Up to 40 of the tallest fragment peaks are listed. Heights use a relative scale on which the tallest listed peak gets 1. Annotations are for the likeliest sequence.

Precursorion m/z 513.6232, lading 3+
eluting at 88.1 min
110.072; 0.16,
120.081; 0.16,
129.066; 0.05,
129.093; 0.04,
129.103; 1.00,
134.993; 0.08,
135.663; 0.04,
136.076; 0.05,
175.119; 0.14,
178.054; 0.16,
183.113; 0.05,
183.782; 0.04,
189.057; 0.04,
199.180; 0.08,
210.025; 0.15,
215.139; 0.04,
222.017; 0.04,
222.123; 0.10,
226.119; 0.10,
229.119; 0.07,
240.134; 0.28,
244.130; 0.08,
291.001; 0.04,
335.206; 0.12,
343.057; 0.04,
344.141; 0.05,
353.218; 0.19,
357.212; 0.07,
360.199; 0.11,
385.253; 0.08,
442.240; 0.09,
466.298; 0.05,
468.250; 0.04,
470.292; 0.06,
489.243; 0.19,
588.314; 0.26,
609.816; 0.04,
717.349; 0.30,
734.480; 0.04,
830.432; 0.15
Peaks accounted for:
175.119  y1
360.199  y3
489.243  y4
588.314  y5
717.349  y6
830.432  y7
240.134  b2
353.218  b3
466.298  b4
222.123  b2-18
335.206  b3-18
357.212  LDK internal
Rank 1: (pyro)-QKLLDKIEVENAR
Reliability: confident
Competing matches: none
Modifications: cyclisation to pyroglutamate on the N-terminus
Molecular formula: C67H115N19O22
Theoretical neutral mass: 1537.8464 Da
Precursor mass error: +0.9 ppm
Explained intensity: 40%
Bond coverage: 9 of 12
Source protein: Major vault protein (LtaPh_0500700, A0A640KE01)
Observed mass: 1537.848 Da
Residues whose order the peaks leave open: Q1-K2, D5-K6, N11-A12

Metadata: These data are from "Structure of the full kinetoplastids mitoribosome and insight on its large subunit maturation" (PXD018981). The study's record names Leishmania tarentolae and Trypanosoma cruzi cruzi. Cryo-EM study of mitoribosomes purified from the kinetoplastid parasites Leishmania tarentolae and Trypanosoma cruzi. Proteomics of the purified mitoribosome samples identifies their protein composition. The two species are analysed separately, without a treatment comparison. Digestion enzyme: trypsin. Measured on Q Exactive (HCD).